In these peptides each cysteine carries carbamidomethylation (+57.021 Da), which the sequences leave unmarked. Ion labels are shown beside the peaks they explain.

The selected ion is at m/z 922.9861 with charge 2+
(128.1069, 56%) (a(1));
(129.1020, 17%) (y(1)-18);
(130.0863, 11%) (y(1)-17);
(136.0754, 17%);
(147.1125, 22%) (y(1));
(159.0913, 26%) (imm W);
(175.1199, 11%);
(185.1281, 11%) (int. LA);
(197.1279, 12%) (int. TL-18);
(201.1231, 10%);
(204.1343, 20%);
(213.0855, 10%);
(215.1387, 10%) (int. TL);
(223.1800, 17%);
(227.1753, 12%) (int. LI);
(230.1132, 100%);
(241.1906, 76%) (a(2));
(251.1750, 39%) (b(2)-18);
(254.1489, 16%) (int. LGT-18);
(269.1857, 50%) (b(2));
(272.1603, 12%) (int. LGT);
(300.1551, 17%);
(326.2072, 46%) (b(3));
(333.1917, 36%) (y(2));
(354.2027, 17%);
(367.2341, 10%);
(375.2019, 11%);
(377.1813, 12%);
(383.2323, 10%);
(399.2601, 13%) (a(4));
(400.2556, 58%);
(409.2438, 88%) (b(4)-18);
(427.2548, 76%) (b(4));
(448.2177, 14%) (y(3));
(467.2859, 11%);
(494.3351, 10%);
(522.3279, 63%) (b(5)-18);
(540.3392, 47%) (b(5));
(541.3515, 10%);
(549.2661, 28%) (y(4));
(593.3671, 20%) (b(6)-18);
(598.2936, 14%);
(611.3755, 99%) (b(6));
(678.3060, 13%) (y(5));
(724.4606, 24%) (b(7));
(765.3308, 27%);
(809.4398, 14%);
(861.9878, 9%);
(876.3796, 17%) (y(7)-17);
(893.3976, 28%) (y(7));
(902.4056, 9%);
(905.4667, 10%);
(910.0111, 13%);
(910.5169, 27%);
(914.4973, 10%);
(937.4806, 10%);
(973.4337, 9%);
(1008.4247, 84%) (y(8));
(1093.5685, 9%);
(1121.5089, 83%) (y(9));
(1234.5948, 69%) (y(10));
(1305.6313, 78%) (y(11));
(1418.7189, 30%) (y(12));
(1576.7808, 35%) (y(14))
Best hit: (ac)-ILGTLALIDQSETDWK
Chance of being right: 0.85
Close rivals: none found
Precursor error: +0.5 ppm; Bond coverage: 13 of 15; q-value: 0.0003; Protein: Inorganic pyrophosphatase 2, mitochondrial (Ppa2, Q91VM9); Location: 183-198; Organism: Mus musculus; Precursor neutral mass: 1843.958 Da; Order taken from the database: I1-L2, Q10-S11

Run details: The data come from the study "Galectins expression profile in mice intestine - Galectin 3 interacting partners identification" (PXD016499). Sample species: Mus musculus. Sample conditions: strain: C57BL/6; material: jejunum enterocytes. Peptides were generated by digestion with trypsin. Fragmentation | HCD.